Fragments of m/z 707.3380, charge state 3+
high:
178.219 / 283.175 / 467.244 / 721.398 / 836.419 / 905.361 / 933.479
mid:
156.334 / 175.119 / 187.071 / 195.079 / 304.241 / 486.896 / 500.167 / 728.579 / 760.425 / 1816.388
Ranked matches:
* (pyro)-QDGESYKNPGKPDGVNYIR | 0.90
Modified residues: cyclisation to pyroglutamate on the N-terminus | Calculated mass: 2118.9970 Da | Backbone bonds with an ion: 6 of 18 | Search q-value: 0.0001 | Species: Homo sapiens | Measured neutral mass: 2118.992 Da
Identified fragments: {"175.119": "y1", "187.071": "int(GE)", "283.175": "int(PGK)", "467.244": "y8 2+", "500.167": "b5", "721.398": "y6", "836.419": "y7", "905.361": "b8", "933.479": "y8"}

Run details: The analysed material came from Homo sapiens. Digestion was done with trypsin. Acquisition instrument: Orbitrap Fusion Lumos.